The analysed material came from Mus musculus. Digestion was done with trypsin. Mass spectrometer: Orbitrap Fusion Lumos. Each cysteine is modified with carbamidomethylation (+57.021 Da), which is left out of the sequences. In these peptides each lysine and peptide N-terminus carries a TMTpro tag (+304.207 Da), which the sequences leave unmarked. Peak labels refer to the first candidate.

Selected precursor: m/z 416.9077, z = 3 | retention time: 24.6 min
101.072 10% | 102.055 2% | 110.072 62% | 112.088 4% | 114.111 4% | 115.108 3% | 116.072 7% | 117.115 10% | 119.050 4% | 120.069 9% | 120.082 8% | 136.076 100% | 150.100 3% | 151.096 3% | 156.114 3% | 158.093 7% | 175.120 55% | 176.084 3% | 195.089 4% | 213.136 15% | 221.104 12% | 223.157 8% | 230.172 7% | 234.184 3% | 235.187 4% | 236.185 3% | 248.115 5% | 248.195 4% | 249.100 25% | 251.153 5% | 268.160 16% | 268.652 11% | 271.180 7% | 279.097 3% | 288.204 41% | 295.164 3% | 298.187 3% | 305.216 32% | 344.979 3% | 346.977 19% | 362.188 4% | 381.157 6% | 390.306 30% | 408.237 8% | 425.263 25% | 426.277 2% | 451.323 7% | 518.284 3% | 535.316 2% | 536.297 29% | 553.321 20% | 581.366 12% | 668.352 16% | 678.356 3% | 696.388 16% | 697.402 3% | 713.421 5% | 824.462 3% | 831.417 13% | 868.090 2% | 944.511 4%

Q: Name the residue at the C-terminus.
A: Arginine, symbol R.

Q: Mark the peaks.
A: y1 = 175.120, y2 = 288.204, y3 = 425.263, y3 2+ = 213.136, y4 = 553.321, y5 = 668.352, y6 = 831.417, b2 = 581.366, b3 = 696.388, b4 = 824.462, y1-NH3 = 158.093, y2-NH3 = 271.180, y3-NH3 = 408.237, y4-H2O = 535.316, y4-NH3 = 536.297, y4-NH3 2+ = 268.652, a1 = 390.306, internal-HI-CO = 223.157, internal-HI = 251.153, internal-YD = 279.097, Q immonium = 101.072, H immonium = 110.072, R-NH3 immonium = 112.088, Y immonium = 136.076, cleaved tag = 305.216

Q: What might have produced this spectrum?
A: LYDQHIR 99%

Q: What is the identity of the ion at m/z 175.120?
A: The signal at m/z 175.120 is annotated y1: the last residue (R), charge 1+.

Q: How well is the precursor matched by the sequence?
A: Since the calculated m/z is 416.9055, the error works out to +5.2 ppm.